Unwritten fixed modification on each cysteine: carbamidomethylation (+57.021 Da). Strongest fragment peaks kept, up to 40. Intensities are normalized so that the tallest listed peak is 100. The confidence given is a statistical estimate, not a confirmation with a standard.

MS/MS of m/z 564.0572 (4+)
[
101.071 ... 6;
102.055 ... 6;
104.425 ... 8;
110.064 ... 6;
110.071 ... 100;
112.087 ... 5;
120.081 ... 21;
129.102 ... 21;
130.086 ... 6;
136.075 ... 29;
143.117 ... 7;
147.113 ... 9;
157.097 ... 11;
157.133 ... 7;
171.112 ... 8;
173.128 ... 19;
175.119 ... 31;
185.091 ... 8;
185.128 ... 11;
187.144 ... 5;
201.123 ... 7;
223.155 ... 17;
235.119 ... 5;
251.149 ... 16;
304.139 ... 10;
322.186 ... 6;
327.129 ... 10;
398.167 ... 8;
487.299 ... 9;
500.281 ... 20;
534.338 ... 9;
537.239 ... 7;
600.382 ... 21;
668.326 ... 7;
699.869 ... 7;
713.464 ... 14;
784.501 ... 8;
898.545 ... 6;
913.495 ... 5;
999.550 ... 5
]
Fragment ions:
- 175.119: y1
- 999.550: y8
- 500.281: y8^2
- 699.869: y12^2
- 185.091: b2
- 304.139: b3-18
- 157.097: a2
- 322.186: int HLA
- 102.055: imm E
- 110.071: imm H
- 112.087: imm R-17
Leading candidate: SPHLALVHGNIDPERETLVR
Match confidence: weak
Other contenders: -
Further peaks fit a co-eluting peptide: ETNAIINVVR [z=2] - y4 487.299, y5 600.382, y6 713.464, y7 784.501, y8 898.545

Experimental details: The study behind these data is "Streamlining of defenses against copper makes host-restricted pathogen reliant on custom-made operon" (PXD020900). The sample is from Bordetella bronchiseptica. Experimental condition: material: cells; medium: Stainer-Scholte medium. Protease for the digest: trypsin. The instrument used was Q Exactive.